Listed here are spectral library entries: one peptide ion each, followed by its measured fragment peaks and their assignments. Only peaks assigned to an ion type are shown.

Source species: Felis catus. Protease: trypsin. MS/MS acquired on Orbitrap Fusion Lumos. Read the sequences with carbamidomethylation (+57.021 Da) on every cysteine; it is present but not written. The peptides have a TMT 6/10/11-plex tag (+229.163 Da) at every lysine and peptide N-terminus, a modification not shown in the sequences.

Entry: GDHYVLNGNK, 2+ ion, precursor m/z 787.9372
110.071	170	imm(H)
230.170	999	cleaved tag
376.274	303	y1
402.219	902	b2
539.279	428	b3
547.338	460	y3
674.347	285	a4
702.343	616	b4
774.467	536	y5
778.932	404	p-H2O^2
779.427	487	p-NH3^2
801.407	388	b5
1173.656	529	y8
Conf.: near certain, 99%

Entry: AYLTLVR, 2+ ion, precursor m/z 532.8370
136.075	217	imm(Y)
158.092	123	y1-NH3
175.119	912	y1
197.129	47	internal-LT-H2O
215.138	74	internal-LT
230.170	635	cleaved tag
257.160	197	y2-NH3
273.212	147	a1
274.186	65	y2
301.207	324	b1
370.245	94	y3-NH3
378.204	48	internal-YLT
387.268	56	y3
436.275	72	a2
464.270	321	b2
488.316	96	y4
523.832	151	p-H2O^2
577.354	365	b3
601.403	148	y5
660.392	333	b4-H2O
678.402	999	b4
763.491	126	a5
764.464	231	y6
773.474	228	b5-H2O
791.485	877	b5
890.548	199	b6
Conf.: near certain, 99%

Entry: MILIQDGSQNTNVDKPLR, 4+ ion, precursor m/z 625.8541
101.071	70	imm(Q)
175.119	185	y1
230.170	335	cleaved tag
361.210	106	b1
371.761	266	y4^2
385.256	112	y3
474.295	522	b2
535.829	115	y7^2
587.379	999	b3
643.376	245	y9^2
700.464	428	b4
742.513	177	y4
750.921	115	y11^2
779.432	384	y12^2
836.945	482	y13^2
892.463	202	y14-NH3^2
Conf.: near certain, 99%

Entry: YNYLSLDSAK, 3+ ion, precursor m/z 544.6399
136.076	227	imm(Y)
230.170	999	cleaved tag
376.276	439	y1
393.231	38	b1
430.287	119	y2-NH3
447.313	143	y2
507.277	193	b2
534.346	224	y3
642.347	60	a3
649.372	170	y4
670.341	345	b3
762.457	72	y5
783.424	97	b4
849.487	105	y6
852.444	107	b5-H2O
870.456	147	b5
Conf.: near certain, 99%